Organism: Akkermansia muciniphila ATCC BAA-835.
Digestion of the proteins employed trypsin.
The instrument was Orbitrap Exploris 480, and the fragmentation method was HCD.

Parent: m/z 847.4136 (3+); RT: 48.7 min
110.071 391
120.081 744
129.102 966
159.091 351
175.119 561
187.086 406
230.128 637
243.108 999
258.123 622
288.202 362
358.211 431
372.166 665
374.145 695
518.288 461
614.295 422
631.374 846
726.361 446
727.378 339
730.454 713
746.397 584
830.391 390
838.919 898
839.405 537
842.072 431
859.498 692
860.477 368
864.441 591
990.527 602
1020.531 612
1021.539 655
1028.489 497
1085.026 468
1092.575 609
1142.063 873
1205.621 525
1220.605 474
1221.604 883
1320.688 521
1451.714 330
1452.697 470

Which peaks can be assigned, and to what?
y19(2+) at 1142.063; y5 at 631.374; F immonium at 120.081; y6 at 730.454; y7 at 859.498; b3 at 372.166; a2 at 230.128; b2 at 258.123; y8 at 990.527; y1 at 175.119; y17(2+) at 1028.489; y12 at 1452.697; y18(2+) at 1085.026; y4 at 518.288; y2 at 288.202; W immonium at 159.091

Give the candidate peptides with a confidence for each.
AWNLCDEKKFDEAMEVLTELR
Posterior probability: 99%

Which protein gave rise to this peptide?
Uncharacterized protein (Amuc_1473, B2UL22), residues 329 to 349.

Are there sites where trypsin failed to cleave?
The number of missed sites is 2: after K8 and K9.